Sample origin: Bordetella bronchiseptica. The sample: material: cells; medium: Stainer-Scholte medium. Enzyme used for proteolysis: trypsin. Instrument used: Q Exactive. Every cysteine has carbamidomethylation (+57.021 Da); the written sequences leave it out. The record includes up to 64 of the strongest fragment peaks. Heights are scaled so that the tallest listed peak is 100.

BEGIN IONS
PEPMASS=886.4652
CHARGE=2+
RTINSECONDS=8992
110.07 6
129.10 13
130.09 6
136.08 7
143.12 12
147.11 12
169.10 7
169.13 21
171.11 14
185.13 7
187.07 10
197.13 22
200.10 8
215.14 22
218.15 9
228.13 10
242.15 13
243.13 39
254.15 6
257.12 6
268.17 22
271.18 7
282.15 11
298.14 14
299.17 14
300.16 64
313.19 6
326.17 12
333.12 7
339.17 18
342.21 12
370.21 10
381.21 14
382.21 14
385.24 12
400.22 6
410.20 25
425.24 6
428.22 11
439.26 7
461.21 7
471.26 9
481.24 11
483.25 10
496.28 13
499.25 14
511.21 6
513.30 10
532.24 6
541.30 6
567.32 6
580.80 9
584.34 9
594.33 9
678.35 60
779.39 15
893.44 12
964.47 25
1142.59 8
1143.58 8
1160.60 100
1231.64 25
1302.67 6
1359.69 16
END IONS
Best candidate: LEGLGAAPVANTPAEYAK
Confidence: 99%
Elemental formula: C79H126N20O26; Precursor error: +0.4 ppm; Backbone bonds with an ion: 13 of 17; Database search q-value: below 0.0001; Protein match: Tripartite tricarboxylate transporter family receptor (L490_1740, A0ABR4RDL2); Protein positions: 290-307; Order taken from the database: L1-E2, P8-V9, P13-E15
Peak assignments: y(11) = 1160.60 | b(3) = 300.16 | y(6) = 678.35 | b(2) = 243.13 | y(9) = 964.47 | y(12) = 1231.64 | a(2) = 215.14 | internal APV = 268.17 | internal PV = 197.13 | internal PV-CO = 169.13 | y(14) = 1359.69 | y(7) = 779.39 | internal GL = 171.11 | internal PVAN = 382.21 | y(3) = 381.21 | internal PAE = 298.14 | internal GLGA = 299.17 | y(1)-H2O = 129.10 | internal LGA = 242.15 | y(1) = 147.11 | y(8) = 893.44 | internal GL-CO = 143.12 | b(3)-H2O = 282.15 | internal GLG = 228.13 | a(6) = 513.30 | internal EG = 187.07 | b(7)-H2O = 594.33 | y(11)²⁺ = 580.80 | y(2) = 218.15 | y(11)-H2O = 1142.59 | internal GAA = 200.10 | Y immonium = 136.08 | internal AP = 169.10 | internal PAEY = 461.21 | b(6) = 541.30 | internal PAEYA = 532.24 | internal LGAA = 313.19 | y(1)-NH3 = 130.09 | y(13) = 1302.67